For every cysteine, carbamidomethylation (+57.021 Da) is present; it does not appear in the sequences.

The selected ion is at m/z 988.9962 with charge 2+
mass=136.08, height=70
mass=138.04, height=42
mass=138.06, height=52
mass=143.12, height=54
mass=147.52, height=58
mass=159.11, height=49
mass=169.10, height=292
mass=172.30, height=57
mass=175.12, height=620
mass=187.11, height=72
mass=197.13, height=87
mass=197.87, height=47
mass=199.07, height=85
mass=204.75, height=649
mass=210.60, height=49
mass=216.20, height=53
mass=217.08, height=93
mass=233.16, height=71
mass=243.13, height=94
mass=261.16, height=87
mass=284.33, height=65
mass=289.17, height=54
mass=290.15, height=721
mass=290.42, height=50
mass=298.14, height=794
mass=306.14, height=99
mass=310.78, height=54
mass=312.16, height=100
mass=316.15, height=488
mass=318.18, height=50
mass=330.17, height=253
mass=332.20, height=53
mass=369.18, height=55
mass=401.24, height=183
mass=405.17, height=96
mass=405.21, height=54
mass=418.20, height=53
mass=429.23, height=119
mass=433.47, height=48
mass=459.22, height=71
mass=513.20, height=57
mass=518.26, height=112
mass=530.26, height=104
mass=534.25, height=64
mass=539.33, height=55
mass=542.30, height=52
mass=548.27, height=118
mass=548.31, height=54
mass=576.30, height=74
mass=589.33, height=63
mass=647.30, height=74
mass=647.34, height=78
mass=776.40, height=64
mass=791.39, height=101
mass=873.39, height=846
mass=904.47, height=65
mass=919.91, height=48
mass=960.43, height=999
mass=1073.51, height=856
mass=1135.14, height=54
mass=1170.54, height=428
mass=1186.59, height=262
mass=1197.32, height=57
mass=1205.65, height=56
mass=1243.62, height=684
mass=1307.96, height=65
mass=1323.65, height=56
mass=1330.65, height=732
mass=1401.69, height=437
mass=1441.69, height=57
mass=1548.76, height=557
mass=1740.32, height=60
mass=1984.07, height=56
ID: VSEIFASGILSPEELDDR
Conf.: near certain, 99%
PTMs: none; Elemental formula: C86H137N21O32; Calculated mass: 1975.9739 Da; Precursor mass error: +2.0 ppm; Bond coverage: 15 of 17; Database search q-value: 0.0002; Residues whose order the peaks leave open: V1-S2, P12-E13
Fragment matches:
159.11 a(2)
169.10 b(2)-H2O
175.12 y(1)
187.11 b(2)
199.07 int. SE-H2O
217.08 int. SE
233.16 int. IF-CO
243.13 int. EI
261.16 int. IF
290.15 y(2)
298.14 b(3)-H2O
306.14 int. FAS
312.16 int. SEI-H2O
316.15 b(3)
330.17 int. SEI
332.20 int. IFA
401.24 a(4)
405.17 y(3)
429.23 b(4)
518.26 y(4)
548.31 a(5)
576.30 b(5)
647.30 y(5)
647.34 b(6)
791.39 b(8)
873.39 y(7)
904.47 b(9)
960.43 y(8)
1073.51 y(9)
1186.59 y(10)
1243.62 y(11)
1330.65 y(12)
1401.69 y(13)
1548.76 y(14)

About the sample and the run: Enzyme: trypsin. Measurements were performed with Q Exactive as the instrument.